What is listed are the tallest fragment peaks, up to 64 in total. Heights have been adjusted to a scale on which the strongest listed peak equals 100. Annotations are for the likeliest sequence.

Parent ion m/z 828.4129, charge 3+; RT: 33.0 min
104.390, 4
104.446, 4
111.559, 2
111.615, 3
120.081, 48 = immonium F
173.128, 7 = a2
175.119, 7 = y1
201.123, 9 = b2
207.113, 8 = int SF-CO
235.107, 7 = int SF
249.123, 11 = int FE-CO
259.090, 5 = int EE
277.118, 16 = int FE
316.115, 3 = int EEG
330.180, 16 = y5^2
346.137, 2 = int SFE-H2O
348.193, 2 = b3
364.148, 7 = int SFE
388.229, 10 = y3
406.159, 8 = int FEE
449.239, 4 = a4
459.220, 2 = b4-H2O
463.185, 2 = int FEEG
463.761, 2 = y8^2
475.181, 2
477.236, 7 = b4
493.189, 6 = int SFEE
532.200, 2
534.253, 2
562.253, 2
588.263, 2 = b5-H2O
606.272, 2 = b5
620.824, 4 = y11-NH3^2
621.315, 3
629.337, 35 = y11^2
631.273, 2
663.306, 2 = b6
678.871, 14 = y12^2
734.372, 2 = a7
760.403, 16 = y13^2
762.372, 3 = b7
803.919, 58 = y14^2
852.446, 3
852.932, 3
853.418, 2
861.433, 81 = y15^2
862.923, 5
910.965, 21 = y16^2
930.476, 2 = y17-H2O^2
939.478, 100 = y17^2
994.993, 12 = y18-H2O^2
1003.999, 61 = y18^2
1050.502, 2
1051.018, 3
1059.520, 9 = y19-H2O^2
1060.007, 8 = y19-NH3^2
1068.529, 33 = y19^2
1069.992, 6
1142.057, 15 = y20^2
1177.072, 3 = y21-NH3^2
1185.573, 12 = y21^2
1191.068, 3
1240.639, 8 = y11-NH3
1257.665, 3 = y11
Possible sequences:
1. LSFEEGVDSYVPYAGPLRDNVR	0.99
PTMs: none
Formula: C111H167N29O36
Monoisotopic mass: 2482.2129 Da
Precursor error: +1.6 ppm
Bond coverage: 15 of 21
Protein's organism: Eubacterium maltosivorans
Neutral mass: 2482.217 Da

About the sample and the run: The sample is from Eubacterium maltosivorans. Recorded for this sample: material: cells; medium: basal medium with 2.5 g/L peptone and 2.5 g/L yeast extract; time: late exponential phase. The digest was prepared with trypsin. For these measurements the instrument was Orbitrap Exploris 480 and fragmentation was done by HCD.